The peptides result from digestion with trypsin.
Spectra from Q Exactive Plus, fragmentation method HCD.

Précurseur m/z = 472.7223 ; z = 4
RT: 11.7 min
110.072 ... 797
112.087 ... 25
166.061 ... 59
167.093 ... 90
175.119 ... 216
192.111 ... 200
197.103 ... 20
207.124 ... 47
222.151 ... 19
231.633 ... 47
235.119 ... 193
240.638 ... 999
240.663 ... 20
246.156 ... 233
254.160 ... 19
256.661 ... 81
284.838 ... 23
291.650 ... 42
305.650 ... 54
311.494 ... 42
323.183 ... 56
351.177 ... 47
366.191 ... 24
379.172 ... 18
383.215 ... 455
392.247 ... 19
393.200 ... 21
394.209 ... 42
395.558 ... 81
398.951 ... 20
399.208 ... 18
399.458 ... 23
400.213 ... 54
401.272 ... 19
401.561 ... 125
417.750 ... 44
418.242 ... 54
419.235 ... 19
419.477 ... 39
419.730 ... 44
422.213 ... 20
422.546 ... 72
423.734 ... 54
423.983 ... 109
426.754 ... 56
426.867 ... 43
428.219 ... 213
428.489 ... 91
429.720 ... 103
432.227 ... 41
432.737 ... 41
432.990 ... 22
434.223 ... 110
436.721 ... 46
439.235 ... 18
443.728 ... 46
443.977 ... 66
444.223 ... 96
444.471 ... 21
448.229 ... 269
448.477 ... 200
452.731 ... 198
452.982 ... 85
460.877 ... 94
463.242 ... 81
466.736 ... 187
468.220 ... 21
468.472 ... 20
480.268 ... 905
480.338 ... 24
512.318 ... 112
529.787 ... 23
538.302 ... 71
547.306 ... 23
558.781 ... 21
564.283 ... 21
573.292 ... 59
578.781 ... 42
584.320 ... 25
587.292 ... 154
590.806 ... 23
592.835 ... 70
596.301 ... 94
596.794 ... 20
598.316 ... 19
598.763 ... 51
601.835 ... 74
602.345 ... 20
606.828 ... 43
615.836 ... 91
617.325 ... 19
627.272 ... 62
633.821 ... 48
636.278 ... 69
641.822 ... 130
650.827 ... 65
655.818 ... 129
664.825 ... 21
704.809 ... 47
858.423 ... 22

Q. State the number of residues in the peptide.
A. It has 14 residues.

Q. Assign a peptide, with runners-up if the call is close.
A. [TMT6plex]-GRS[Phospho]PRS[Phospho]PSGHPHAR
Confidence: 98%

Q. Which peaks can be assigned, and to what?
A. {"110.072": "Imm-H", "112.087": "Imm-R-NH3", "175.119": "y1", "192.111": "y3^2", "207.124": "internal HP-CO", "222.151": "b2^2", "235.119": "internal HP", "240.638": "y4^2", "246.156": "y2", "254.160": "internal PR", "256.661": "b3-H3PO4^2", "305.650": "b3^2", "366.191": "y3-NH3", "379.172": "internal PSGH", "383.215": "y3", "426.867": "y11^3", "429.720": "y8^2", "432.227": "b5^2", "448.229": "p-H3PO4^4", "448.477": "p-H3PO4^4 M+1", "463.242": "y4-NH3", "466.736": "b6-H3PO4^2", "468.220": "p-H2O^4", "468.472": "p-H2O^4 M+1", "480.268": "y4", "512.318": "b3-H3PO4", "558.781": "b8-H3PO4^2", "587.292": "b9-H3PO4^2", "590.806": "y11-H3PO4^2", "598.763": "b8-H2O^2", "617.325": "y5", "627.272": "b9-H2O^2", "636.278": "b9^2", "655.818": "b10-H3PO4^2", "704.809": "b10^2"}

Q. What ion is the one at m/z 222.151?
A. The signal at m/z 222.151 is annotated b2^2: the first 2 residues (GR), charge 2+.